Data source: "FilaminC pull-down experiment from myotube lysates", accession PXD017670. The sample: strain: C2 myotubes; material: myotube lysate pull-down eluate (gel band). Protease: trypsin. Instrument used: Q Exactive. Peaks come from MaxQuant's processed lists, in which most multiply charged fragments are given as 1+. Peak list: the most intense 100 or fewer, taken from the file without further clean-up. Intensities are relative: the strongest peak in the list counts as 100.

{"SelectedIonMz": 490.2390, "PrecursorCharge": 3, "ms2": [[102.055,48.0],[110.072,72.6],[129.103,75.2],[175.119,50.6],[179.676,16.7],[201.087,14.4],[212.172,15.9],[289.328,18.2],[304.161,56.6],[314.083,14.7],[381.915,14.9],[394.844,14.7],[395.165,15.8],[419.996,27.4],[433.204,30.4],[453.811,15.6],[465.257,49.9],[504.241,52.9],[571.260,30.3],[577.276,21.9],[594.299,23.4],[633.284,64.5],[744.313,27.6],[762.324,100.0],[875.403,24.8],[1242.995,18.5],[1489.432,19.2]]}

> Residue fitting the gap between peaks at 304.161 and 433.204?
The gap equals 129.043 and corresponds to glutamate (E), which has a residue mass of 129.043.

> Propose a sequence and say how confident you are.
- KAQHELEEAEER: 0.99

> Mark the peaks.
102.06 E immonium | 110.07 H immonium | 175.12 y1 | 201.09 int(EA) | 304.16 y2 | 395.17 int(QHE) | 433.20 y3 | 465.26 b4 | 504.24 y4 | 571.26 y9^2+ | 577.28 b5-NH3 | 594.30 b5 | 633.28 y5 | 744.31 y6-H2O | 762.32 y6 | 875.40 y7

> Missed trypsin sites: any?
Yes, 1; the enzyme did not cut after K1.

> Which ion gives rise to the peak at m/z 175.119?
You are looking at y1 at m/z 175.119, which corresponds to the last residue (R), charge 1+.

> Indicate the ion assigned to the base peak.
Peak at m/z 762.324, assigned y6: the last 6 residues (EEAEER), charge 1+.